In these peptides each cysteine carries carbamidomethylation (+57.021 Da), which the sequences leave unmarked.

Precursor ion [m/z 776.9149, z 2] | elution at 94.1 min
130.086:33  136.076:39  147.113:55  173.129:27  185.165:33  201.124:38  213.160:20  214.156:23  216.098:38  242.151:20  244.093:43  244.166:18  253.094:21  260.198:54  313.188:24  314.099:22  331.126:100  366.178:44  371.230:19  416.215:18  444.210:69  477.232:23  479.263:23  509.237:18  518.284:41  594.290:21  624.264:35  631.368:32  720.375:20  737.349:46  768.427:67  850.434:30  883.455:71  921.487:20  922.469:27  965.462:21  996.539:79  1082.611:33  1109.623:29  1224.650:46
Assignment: ISQDIIDHIEELK (0.99)
Mods: none
Precursor mass error: +0.5 ppm
Cleavages seen: 11 of 12
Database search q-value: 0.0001
Protein: arginase (cad, D5RE99)
Organism: Fusobacterium nucleatum
Precursor neutral mass: 1551.815 Da
Stretches of unproven order: none
Peak identities:
147.113  y1
260.198  y2
518.284  y4
631.368  y5
768.427  y6
883.455  y7
996.539  y8
1109.623  y9
1224.650  y10
720.375  y12++
201.124  b2
444.210  b4
922.469  b8
130.086  y1-NH3
371.230  y3-H2O
173.129  a2
416.215  a4
216.098  internal SQ
244.093  internal QD
253.094  internal DH
331.126  internal SQD
366.178  internal IDH
479.263  internal IIDH
509.237  internal HIEE

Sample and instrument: Sample organism: Fusobacterium nucleatum subsp. nucleatum ATCC 23726. Recorded for this sample: strain: ATCC 23726; material: cells; genome: NZ_CP028109.1. The proteins were cleaved with trypsin. Setup: Orbitrap Fusion, HCD.